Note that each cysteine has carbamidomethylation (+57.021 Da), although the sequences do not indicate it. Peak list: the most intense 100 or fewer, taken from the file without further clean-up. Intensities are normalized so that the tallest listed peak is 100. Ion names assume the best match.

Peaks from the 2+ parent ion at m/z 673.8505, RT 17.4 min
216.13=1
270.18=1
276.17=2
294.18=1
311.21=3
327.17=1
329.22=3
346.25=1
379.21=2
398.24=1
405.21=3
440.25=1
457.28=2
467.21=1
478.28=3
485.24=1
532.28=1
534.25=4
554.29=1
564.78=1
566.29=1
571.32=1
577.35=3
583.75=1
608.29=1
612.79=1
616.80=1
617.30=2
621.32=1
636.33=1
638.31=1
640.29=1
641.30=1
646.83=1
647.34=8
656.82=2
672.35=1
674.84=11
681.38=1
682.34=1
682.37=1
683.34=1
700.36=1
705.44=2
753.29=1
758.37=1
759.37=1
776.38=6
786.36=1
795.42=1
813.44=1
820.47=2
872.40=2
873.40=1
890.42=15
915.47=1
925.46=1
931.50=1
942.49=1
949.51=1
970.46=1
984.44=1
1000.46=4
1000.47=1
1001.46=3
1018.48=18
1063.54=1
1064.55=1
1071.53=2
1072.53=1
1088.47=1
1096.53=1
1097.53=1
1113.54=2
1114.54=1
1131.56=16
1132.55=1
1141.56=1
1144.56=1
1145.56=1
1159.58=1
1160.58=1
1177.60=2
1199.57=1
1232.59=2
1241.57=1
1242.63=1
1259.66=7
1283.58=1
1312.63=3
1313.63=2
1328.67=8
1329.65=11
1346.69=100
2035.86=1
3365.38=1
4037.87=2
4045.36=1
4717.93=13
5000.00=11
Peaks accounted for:
| m/z | ion |
|---|---|
| 1346.69 | p |
| 1018.48 | y8 |
| 1131.56 | y9 |
| 890.42 | y7 |
| 647.34 | y5 |
| 1259.66 | y10 |
| 776.38 | y6 |
| 534.25 | y4 |
| 329.22 | b3 |
| 311.21 | b3-H2O |
| 405.21 | y3 |
| 276.17 | y2 |
| 457.28 | b4 |
| 1071.53 | b9 |
| 813.44 | b7 |
| 700.36 | b6 |
| 758.37 | y6-H2O |
| 1242.63 | y10-NH3 |
| 554.29 | b5-NH3 |
| 216.13 | b2 |
| 942.49 | b8 |
| 759.37 | y6-H2O isotope |
| 440.25 | b4-NH3 |
| 566.29 | y9++ |
| 485.24 | internal LQNE |
| 571.32 | b5 |
| 1000.47 | y8-H2O |
| 1072.53 | b9 isotope |
| 925.46 | b8-NH3 |
Peptide call: SKLQNELEETR (99%)
Modified residues: none | Elemental formula: C55H95N17O22 | Theoretical neutral mass: 1345.6838 Da | Error: +2.0 ppm | Cleavages seen: 9 of 10 | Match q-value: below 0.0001 | Stretches of unproven order: T10-R11

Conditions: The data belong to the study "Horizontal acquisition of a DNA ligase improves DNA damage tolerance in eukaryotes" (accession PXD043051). Sample from Adineta vaga. Sample details: material: whole animal soluble protein extract. Digested with trypsin. The mass spectrometer used for acquisition was timsTOF Pro.